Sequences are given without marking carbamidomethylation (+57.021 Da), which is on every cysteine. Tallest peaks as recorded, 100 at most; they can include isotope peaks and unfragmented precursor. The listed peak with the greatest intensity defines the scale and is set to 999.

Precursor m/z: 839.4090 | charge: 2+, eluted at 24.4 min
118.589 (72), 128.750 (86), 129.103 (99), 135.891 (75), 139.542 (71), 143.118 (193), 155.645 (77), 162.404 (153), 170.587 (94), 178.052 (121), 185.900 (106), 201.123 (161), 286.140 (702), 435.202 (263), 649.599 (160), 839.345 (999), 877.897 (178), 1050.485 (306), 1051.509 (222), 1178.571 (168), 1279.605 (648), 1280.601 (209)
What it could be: {"AVDITQGSEVKDEMR": "90%"}
Mods: none
Chemical formula: C68H116N20O27S
Monoisotopic mass: 1676.8039 Da
Precursor mass error: -0.3 ppm
Matched intensity: 45%
Bond coverage: 4 of 14
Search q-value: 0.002
Protein match: SH3 domain-binding glutamic acid-rich-like protein 3 (SH3L3, B5X6G0)
Position in protein: 36-50
Protein's organism: Salmo salar
Residues whose order the peaks leave open: A1-D3, T5-Q6, G7-D12, E13-R15
Fragment ions:
| m/z | ion |
|---|---|
| 435.202 | y3 |
| 1050.485 | y9 |
| 1279.605 | y11 |
| 286.140 | b3 |
| 143.118 | a2 |
| 1280.601 | y11 isotope |

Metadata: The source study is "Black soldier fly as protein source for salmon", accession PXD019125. The sample was taken from Salmo salar. The study tested how diets with graded levels of black soldier fly larvae meal or paste, replacing part of the protein of a fishmeal and plant protein control diet, affect gut health, immune response and the skin mucus proteome of pre-smolt Atlantic salmon. Seven diets (two controls, three larvae meal levels, two larvae paste levels) were fed to triplicate tanks for seven weeks, and skin mucus from three fish per diet was analysed by label-free proteomics. Sample conditions: material: skin mucus; time: 7 weeks of feeding. The peptides result from digestion with trypsin. Instrument: Q Exactive, HCD.